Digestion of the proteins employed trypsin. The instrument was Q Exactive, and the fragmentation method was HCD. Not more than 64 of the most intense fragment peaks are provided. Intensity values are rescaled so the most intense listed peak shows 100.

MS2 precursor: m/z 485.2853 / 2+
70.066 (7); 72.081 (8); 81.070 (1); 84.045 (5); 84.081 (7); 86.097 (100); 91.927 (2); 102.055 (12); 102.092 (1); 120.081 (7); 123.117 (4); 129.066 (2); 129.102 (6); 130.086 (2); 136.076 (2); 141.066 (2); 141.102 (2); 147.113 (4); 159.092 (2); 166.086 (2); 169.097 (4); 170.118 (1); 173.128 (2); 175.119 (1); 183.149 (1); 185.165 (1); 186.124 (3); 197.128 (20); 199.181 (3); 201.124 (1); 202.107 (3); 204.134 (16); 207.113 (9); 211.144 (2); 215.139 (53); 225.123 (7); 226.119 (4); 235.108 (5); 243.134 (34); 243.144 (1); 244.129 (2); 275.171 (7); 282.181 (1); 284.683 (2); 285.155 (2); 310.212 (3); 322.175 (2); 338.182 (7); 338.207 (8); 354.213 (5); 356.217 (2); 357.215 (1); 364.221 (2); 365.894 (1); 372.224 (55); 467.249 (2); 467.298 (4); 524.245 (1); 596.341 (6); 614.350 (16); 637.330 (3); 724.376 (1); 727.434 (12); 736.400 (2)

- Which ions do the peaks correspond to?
  147.113 y1 +K; 204.134 y2 +G; 275.171 y3 +A; 372.224 y4 +P; 614.350 y6 +EL; 727.434 y7 +L; 364.221 y7++; 243.134 b2 +EL; 356.217 b3 +L; 129.102 y1-H2O; 130.086 y1-NH3; 186.124 y2-H2O; 354.213 y4-H2O; 596.341 y6-H2O; 225.123 b2-H2O; 338.207 b3-H2O; 467.249 b4-H2O; 102.055 a1; 215.139 a2; 129.066 AG internal; 141.102 PA-CO internal; 169.097 PA internal; 183.149 LP-CO internal; 211.144 LP internal; 226.119 PAG internal; 282.181 LPA internal; 70.066 Imm-P; 84.045 Imm-E-H2O; 84.081 Imm-K-NH3; 86.097 Imm-L/I

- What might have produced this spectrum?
  1. ELLELPAGK (98%)

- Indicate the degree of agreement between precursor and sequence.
  From the calculated m/z, 485.2844, an error of +1.9 ppm follows.